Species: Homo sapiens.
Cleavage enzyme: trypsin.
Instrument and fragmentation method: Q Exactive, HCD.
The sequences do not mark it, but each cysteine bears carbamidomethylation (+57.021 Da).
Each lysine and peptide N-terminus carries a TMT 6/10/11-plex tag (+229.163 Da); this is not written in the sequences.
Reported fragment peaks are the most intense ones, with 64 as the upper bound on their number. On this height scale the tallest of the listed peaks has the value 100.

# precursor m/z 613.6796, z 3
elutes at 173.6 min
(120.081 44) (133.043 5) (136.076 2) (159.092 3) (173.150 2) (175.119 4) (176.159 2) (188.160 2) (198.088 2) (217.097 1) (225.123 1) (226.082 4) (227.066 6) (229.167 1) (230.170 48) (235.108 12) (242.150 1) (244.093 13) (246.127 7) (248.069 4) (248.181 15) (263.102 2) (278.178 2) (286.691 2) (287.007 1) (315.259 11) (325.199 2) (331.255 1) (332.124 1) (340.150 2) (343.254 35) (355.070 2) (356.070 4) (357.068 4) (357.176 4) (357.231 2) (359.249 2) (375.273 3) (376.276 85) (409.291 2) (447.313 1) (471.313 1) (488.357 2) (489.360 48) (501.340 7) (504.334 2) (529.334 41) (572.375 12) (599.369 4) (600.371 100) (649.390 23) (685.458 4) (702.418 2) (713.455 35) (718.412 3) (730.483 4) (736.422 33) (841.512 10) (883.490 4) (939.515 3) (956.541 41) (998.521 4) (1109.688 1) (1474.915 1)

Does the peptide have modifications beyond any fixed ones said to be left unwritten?
Negative.

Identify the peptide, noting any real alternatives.
LWALQDFSCLK
ID confidence: almost certain

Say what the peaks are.
mz,ion
120.08,Imm-F
133.04,Imm-C(cam)
159.09,Imm-W
217.10,int(FS-H2O)
230.17,intact tag
235.11,int(FS)
242.15,int(LQ)
244.09,int(QD)
248.07,int(SC)
263.10,int(DF)
315.26,a1
325.20,y3(2+)
343.25,b1
357.18,int(LQD)
359.25,y1-NH3
376.28,y1
489.36,y2
501.34,a2
529.33,b2
572.38,a3
600.37,b3
649.39,y3
685.46,a4
713.46,b4
718.41,y4-H2O
736.42,y4
841.51,b5
883.49,y5
939.52,b6-NH3
956.54,b6
998.52,y6

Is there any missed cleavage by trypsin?
No.

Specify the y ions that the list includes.
y1, y2, y3, y4, y5 and y6.

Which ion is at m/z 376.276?
Identity of m/z 376.276: y1 - the last residue (K), charge 1+.

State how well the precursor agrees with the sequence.
Theoretical m/z 613.6795; mass error +0.2 ppm.